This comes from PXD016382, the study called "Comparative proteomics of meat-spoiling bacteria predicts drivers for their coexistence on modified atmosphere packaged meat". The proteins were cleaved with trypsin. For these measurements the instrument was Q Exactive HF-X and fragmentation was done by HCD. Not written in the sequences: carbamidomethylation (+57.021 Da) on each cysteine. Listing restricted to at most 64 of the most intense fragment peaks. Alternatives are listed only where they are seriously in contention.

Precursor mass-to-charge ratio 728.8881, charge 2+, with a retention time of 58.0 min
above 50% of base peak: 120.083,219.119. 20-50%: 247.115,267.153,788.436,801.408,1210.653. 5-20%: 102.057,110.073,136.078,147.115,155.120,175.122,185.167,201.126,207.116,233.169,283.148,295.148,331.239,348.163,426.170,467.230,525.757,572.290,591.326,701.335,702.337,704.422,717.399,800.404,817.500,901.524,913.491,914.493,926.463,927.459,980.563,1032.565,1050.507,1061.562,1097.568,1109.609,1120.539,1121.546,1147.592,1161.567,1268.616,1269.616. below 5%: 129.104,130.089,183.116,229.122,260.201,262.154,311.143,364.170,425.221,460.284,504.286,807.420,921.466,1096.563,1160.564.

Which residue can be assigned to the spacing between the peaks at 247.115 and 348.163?
The residue matching the gap of 101.048 is threonine (T), residue mass 101.048.

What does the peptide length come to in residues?
12 residues long.

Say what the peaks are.
147.115 is y1 | 260.201 is y2 | 331.239 is y3 | 460.284 is y4 | 591.326 is y5 | 817.500 is y7 | 980.563 is y8 | 1109.609 is y9 | 1210.653 is y10 | 247.115 is b2 | 348.163 is b3 | 129.104 is y1-18 | 130.089 is y1-17 | 183.116 is b2-64 | 219.119 is a2 | 102.057 is E immonium | 136.078 is Y immonium

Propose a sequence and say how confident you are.
M(ox)VTEYLLMEAIK
Match confidence: high
Not ruled out: none in contention
Probably co-isolated: SELHPEINEAFIVEFYSR, charge 3, m/z 727.37; its peaks: 175.122 is y1 | 262.154 is y2 | 425.221 is y3 | 467.230 is b4 | 572.290 is y4 | 701.335 is y5 | 800.404 is y6 | 913.491 is y7 | 1120.539 is b10